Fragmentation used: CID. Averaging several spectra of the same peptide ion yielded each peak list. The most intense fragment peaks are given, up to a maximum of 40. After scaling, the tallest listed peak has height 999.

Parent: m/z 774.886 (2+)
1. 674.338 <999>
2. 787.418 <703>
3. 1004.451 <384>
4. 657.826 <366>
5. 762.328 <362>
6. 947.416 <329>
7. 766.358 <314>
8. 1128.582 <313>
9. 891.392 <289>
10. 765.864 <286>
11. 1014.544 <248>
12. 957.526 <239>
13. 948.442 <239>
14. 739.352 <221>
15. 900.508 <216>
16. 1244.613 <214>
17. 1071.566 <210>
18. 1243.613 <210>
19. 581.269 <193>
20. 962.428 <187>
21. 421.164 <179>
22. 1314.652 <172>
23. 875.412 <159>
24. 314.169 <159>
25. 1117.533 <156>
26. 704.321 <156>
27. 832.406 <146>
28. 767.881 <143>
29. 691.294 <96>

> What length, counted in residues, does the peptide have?
The peptide is 16 residues long.

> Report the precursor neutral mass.
Result 1547.757 Da; calc: (m/z − 1.00728) × 2.

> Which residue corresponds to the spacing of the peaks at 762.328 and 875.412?
Gap of 113.084 observed, consistent with residue mass 113.084 for leucine or isoleucine (L/I).

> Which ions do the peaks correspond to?
m/z 674.338: y6
m/z 787.418: y7 +L
m/z 900.508: y8 +L
m/z 957.526: y9 +G
m/z 1014.544: y10 +G
m/z 1071.566: y11 +G
m/z 1128.582: y12 +G
m/z 1243.613: y13 +D
m/z 1314.652: y14 +A
m/z 657.826: y14^2
m/z 739.352: y15^2 +Y
m/z 421.164: b4
m/z 762.328: b9
m/z 875.412: b10 +L
m/z 765.864: prec-H2O^2
m/z 766.358: prec-NH3^2
m/z 314.169: EAL internal
m/z 1244.613: y13+i

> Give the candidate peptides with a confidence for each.
AYADGGGGLLGEEALR
Match confidence: 0.99

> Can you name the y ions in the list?
y6, y7, y8, y9, y10, y11, y12, y13, y14 and y15.

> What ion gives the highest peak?
Ion: y6. m/z: 674.338. Corresponds to the last 6 residues (GEEALR), charge 1+.

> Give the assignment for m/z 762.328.
The ion b9 gives the peak at m/z 762.328; it corresponds to the first 9 residues (AYADGGGGL), charge 1+.

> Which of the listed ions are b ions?
b4, b9 and b10.